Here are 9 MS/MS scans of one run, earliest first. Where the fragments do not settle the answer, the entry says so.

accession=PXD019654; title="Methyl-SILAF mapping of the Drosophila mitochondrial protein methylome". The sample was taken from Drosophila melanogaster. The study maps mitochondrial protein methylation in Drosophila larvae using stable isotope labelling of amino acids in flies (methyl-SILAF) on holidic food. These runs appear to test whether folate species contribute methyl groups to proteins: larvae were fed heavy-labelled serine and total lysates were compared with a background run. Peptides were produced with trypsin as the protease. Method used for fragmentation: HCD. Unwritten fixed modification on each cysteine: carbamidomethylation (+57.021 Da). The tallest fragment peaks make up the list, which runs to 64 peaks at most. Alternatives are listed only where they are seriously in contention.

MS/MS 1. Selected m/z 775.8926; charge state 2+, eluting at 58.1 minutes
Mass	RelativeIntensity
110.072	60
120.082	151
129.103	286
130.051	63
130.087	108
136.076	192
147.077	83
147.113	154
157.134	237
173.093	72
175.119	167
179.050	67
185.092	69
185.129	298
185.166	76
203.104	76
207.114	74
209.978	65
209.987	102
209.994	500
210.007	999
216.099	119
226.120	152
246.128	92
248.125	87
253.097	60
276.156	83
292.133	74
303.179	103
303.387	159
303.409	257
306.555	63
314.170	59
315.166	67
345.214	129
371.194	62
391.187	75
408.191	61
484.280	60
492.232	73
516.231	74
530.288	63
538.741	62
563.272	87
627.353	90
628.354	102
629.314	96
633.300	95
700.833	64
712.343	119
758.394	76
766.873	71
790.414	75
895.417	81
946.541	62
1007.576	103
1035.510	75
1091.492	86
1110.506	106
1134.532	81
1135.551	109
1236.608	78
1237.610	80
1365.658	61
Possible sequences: unknown
Precursor neutral mass: 1549.771 Da

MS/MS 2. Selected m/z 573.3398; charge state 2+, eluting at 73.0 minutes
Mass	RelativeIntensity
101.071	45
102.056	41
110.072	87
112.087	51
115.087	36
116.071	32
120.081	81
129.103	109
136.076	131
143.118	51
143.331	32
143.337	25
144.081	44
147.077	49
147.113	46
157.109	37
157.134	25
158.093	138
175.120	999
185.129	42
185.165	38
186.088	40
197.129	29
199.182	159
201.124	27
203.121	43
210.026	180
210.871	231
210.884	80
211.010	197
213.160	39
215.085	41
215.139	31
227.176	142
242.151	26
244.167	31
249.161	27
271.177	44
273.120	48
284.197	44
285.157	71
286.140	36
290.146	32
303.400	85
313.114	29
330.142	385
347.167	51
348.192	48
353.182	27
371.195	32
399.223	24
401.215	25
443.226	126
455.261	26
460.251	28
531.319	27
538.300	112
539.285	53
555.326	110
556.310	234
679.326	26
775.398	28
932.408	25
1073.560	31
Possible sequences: no confident match
Precursor neutral mass: 1144.665 Da

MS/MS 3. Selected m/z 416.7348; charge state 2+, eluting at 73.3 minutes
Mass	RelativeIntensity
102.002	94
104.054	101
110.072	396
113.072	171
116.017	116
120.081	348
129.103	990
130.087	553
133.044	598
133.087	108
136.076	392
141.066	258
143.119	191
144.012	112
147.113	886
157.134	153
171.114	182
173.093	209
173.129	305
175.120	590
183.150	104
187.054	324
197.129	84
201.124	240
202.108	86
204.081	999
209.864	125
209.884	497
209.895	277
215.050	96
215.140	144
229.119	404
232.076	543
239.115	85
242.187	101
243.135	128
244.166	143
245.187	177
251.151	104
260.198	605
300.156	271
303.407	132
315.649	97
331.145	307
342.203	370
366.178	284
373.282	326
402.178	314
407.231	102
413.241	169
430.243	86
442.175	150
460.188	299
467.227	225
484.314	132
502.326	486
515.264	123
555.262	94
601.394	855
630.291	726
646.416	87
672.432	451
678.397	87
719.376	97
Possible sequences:
1. CAVEILK: uncertain
2. CVAEILK: outside chance
Precursor neutral mass: 831.455 Da
Annotated peaks, taking the likeliest candidate:
* 129.10 = y1-H2O
* 130.09 = y1-NH3
* 133.04 = a1
* 147.11 = y1
* 204.08 = a2
* 232.08 = b2
* 242.19 = y2-H2O
* 260.20 = y2
* 300.16 = int(AVE)
* 331.15 = b3
* 342.20 = int(VEI)
* 373.28 = y3
* 413.24 = int(AVEI)
* 442.18 = b4-H2O
* 460.19 = b4
* 484.31 = y4-H2O
* 502.33 = y4
* 555.26 = b5-H2O
* 601.39 = y5
* 672.43 = y6

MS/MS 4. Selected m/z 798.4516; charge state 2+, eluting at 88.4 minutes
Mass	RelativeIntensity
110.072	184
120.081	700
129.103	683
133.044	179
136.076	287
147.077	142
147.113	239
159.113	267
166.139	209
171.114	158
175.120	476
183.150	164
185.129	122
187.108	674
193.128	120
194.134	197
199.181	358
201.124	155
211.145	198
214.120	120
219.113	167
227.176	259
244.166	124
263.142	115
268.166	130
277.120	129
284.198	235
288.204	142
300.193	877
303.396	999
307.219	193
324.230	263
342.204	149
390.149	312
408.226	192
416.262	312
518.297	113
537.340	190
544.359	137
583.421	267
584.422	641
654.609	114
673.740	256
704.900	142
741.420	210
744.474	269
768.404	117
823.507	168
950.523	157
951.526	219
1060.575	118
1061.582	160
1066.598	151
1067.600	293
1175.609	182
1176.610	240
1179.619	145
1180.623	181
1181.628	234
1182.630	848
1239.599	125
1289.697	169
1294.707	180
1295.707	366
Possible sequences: unknown
Precursor neutral mass: 1594.889 Da

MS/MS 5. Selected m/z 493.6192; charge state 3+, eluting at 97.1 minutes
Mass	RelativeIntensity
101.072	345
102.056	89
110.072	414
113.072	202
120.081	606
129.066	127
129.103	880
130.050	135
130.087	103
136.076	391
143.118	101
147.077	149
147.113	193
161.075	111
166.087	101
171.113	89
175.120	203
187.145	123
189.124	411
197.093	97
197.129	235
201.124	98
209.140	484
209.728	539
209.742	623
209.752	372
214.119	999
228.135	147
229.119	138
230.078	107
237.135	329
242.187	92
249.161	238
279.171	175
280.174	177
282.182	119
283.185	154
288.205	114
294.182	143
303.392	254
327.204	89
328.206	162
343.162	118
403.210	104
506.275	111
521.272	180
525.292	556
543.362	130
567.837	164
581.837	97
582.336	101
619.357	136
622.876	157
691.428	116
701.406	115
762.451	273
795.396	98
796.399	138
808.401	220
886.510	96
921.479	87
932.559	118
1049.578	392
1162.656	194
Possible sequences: no peptide assigned
Precursor neutral mass: 1477.836 Da

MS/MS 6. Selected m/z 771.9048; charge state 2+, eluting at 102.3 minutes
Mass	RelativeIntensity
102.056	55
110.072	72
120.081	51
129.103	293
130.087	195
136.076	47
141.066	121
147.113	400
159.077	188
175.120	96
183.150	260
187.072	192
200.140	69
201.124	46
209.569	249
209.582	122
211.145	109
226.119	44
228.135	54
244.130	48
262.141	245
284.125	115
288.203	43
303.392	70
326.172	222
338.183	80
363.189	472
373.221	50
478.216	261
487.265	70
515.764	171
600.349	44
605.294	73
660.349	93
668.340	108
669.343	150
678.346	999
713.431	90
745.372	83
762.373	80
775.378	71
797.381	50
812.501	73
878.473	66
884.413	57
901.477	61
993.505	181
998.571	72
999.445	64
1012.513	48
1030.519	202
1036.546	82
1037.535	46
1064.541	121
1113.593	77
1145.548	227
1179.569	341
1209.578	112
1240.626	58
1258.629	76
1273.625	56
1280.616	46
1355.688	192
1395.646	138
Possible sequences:
1. VGLCDGEVLINPTR: probable
PTMs: only the fixed ones | Molecular formula: C65H111N19O22S | Cleavages seen: 9 of 13 | Precursor neutral mass: 1541.795 Da
Annotated peaks:
* 102.06 = immonium E
* 129.10 = a2
* 175.12 = y1
* 373.22 = y3
* 487.27 = y4
* 600.35 = y5
* 713.43 = y6
* 812.50 = y7
* 998.57 = y9
* 1113.59 = y10
* 1273.63 = y11

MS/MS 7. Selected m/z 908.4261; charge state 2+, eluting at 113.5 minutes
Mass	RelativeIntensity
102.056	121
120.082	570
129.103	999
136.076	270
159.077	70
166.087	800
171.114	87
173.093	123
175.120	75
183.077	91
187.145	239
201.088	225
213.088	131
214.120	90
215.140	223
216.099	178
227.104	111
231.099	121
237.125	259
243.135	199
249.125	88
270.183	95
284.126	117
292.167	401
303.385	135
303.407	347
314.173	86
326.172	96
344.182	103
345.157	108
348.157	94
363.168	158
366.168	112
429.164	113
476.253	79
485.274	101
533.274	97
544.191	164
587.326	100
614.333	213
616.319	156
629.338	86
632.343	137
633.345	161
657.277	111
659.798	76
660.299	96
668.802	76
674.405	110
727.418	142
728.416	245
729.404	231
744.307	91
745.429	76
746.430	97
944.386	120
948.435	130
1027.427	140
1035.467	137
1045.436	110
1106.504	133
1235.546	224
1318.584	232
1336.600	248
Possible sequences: unidentified
Precursor neutral mass: 1814.838 Da

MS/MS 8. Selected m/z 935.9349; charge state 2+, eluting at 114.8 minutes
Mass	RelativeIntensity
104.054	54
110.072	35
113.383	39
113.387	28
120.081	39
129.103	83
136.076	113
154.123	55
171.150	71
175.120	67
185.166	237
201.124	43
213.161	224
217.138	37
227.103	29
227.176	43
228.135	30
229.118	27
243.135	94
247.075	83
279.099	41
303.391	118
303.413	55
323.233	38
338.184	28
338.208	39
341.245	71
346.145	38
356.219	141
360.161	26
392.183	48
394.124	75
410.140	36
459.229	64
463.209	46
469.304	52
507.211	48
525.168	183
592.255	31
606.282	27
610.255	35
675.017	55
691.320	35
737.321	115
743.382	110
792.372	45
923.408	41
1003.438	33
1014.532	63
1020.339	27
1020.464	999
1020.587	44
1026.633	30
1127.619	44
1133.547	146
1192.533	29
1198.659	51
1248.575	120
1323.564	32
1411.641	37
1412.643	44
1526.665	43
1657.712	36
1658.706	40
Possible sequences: no reliable match
Precursor neutral mass: 1869.855 Da

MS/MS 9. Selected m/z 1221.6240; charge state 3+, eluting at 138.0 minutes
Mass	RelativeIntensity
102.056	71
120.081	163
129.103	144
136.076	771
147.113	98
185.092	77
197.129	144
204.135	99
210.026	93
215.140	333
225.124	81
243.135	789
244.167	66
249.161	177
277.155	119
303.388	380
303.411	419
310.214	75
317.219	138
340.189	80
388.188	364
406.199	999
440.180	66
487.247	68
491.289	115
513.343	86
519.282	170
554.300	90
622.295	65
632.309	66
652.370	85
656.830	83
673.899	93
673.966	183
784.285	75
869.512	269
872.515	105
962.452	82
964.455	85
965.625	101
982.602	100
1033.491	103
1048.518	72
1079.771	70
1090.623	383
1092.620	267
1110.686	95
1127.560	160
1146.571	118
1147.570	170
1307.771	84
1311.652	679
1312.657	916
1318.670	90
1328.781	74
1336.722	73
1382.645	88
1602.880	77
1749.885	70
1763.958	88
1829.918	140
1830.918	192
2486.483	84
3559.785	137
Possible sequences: unknown
Precursor neutral mass: 3661.850 Da